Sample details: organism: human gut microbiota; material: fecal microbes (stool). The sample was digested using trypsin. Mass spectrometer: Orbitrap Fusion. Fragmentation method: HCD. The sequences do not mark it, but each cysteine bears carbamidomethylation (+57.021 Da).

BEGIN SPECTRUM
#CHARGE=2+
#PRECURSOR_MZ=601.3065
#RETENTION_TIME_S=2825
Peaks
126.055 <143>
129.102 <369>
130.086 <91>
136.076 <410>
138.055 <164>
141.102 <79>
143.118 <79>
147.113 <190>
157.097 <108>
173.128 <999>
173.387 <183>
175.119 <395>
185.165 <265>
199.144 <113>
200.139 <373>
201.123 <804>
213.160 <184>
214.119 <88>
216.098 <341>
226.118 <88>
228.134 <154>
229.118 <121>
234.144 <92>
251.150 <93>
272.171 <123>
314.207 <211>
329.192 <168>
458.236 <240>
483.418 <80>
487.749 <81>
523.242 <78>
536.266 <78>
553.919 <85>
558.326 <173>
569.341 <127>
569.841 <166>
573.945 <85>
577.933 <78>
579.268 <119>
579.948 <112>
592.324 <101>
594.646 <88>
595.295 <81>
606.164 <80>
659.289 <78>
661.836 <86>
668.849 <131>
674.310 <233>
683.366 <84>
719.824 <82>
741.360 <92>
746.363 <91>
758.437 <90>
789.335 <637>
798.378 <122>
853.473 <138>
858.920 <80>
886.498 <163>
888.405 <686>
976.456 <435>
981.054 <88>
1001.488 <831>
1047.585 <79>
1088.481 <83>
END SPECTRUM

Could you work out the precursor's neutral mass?
Multiplying (m/z − 1.00728) by 2 gives a neutral mass of 1200.598 Da.

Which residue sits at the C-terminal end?
The residue is arginine (R).

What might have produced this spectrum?
TVIVDTDEGPR (prob. 0.99)

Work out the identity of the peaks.
173.128 = a2, 175.119 = y1, 185.165 = VI-CO internal, 201.123 = b2, 213.160 = VI internal, 272.171 = y2, 314.207 = b3, 329.192 = y3, 458.236 = y4, 674.310 = y6, 789.335 = y7, 888.405 = y8, 1001.488 = y9

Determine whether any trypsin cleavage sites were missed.
The peptide contains none.